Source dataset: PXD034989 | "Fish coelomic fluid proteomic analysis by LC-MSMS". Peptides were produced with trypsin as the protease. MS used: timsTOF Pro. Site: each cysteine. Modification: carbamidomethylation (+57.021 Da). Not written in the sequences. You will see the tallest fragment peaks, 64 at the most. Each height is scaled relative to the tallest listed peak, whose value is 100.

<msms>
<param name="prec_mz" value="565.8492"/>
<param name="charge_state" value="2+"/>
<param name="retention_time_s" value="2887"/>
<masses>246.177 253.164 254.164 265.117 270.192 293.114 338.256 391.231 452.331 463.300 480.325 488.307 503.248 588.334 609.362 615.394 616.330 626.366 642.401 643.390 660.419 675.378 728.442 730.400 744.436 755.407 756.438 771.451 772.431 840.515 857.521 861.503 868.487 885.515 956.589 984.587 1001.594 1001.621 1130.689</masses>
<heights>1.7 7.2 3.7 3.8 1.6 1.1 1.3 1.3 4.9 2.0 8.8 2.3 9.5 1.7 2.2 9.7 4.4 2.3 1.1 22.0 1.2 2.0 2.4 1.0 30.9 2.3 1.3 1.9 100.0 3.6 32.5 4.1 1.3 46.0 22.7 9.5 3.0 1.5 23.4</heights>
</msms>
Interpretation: LRPLYELVK
Match confidence: 0.99
Other possibilities: nothing close
Elemental formula: C54H91N13O13; Mass error: -1.8 ppm; Share of listed intensity explained: 92%; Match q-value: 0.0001; Observed mass: 1129.684 Da
Peak assignments:
246.177  y2+
253.164  b2-NH3+
265.117  int YE-CO
270.192  b2+
293.114  int YE
452.331  a4+
463.300  b4-NH3+
480.325  b4+
488.307  y4+
503.248  int PLYE
615.394  a5+
616.330  int PLYEL
626.366  b5-NH3+
643.390  b5+
744.436  a6+
755.407  b6-NH3+
772.431  b6+
857.521  a7+
861.503  y7+
868.487  b7-NH3+
885.515  b7+
956.589  a8+
984.587  b8+
1130.689  p+